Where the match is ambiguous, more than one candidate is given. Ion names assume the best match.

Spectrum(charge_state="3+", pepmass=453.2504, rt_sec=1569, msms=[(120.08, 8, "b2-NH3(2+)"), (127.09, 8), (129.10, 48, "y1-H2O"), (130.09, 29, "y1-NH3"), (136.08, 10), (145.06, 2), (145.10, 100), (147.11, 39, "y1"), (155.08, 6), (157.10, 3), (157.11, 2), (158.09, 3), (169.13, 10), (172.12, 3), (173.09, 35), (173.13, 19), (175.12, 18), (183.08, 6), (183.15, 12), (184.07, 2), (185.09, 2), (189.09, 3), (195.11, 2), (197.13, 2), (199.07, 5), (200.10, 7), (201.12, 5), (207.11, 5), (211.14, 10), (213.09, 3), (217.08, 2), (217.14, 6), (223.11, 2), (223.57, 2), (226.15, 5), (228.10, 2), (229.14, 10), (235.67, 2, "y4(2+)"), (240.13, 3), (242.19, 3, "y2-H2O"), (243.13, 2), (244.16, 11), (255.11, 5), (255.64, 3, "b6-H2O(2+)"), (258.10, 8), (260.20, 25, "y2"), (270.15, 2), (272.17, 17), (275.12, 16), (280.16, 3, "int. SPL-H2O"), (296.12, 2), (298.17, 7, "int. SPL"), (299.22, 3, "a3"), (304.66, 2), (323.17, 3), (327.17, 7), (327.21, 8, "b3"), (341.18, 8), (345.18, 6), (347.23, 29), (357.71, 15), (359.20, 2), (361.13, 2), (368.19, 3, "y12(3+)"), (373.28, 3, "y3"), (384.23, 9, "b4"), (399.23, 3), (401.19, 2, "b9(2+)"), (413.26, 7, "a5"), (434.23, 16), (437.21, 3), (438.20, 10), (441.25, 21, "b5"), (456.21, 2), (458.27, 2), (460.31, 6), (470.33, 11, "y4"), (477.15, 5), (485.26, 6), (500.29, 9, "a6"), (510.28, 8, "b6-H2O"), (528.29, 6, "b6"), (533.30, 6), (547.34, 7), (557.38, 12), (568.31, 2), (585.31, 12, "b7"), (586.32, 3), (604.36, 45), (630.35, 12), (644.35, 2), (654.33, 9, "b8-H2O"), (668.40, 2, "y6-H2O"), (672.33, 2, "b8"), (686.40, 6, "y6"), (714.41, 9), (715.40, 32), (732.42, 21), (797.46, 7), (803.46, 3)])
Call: RVAGGSGSESPLLK (0.99)
Modifications: none; Chemical formula: C57H100N18O20; Theoretical neutral mass: 1356.7361 Da; Intensity explained: 30%; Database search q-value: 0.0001; Protein's organism: Mus musculus; Observed mass: 1356.729 Da; Stretches of unproven order: R1-V2

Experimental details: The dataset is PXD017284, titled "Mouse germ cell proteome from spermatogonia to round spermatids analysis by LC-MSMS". Derived from Mus musculus. Experimental condition: material: male germ cells; fraction: fraction 3. The digest was prepared with trypsin. Instrument: Q Exactive HF (fragmentation by HCD).